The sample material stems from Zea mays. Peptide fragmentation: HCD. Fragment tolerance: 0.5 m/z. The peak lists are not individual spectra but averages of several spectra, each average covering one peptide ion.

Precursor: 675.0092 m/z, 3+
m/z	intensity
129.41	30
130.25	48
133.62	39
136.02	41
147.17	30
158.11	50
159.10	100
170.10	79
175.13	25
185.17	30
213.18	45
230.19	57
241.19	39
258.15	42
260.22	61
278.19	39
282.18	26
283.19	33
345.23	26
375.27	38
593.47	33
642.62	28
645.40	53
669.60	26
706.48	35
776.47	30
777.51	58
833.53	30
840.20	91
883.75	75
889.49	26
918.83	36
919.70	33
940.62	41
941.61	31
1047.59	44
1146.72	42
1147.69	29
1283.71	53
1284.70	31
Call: WASPANIHVEDDTLVDLK [99%]
Molecular formula: C90H139N23O30; Bond coverage: 8 of 17; Residues whose order the peaks leave open: W1-A2, P4-I7, E10-V15
Matched peaks: 147.17 is y1 | 159.10 is imm(W) | 230.19 is a2 | 258.15 is b2 | 260.22 is y2 | 345.23 is b3 | 375.27 is y3 | 642.62 is y11^2 | 840.20 is y15^2 | 883.75 is y16^2 | 1047.59 is y9 | 1146.72 is y10 | 1147.69 is y10 13C | 1283.71 is y11 | 1284.70 is y11 13C